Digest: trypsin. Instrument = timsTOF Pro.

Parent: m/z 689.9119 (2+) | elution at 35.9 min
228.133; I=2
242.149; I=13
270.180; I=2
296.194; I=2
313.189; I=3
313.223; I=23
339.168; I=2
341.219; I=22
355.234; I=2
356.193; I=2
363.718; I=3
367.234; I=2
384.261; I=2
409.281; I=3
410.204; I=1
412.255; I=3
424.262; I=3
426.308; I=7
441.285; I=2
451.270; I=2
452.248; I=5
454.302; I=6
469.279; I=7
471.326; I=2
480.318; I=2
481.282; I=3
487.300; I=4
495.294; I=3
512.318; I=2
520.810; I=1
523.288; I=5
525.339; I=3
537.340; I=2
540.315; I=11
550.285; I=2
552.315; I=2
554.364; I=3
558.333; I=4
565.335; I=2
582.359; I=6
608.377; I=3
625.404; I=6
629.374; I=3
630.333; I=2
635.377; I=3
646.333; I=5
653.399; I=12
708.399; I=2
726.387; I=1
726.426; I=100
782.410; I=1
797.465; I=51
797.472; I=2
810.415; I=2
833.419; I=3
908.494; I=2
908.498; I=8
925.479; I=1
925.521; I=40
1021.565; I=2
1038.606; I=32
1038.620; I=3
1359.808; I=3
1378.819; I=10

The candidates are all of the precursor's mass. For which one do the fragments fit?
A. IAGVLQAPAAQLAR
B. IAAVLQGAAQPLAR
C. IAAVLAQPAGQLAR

Choice A, IAGVLQAPAAQLAR. The b and y ions that match come to 13 for A, 4 for B and 2 for C.

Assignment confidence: very high, 99%
Fragment annotation: 228.133 internal AGV, 242.149 b3, 270.180 internal GVL, 313.189 internal LQA, 313.223 a4, 341.219 b4, 363.718 y7^2, 412.255 internal VLQA, 426.308 a5, 454.302 b5, 487.300 y4, 552.315 internal PAAQLA, 554.364 a6, 558.333 y5, 565.335 b6-NH3, 582.359 b6, 625.404 a7, 629.374 y6, 653.399 b7, 726.426 y7, 797.465 y8, 908.494 y9-NH3, 925.521 y9, 1038.606 y10, 1378.819 precursor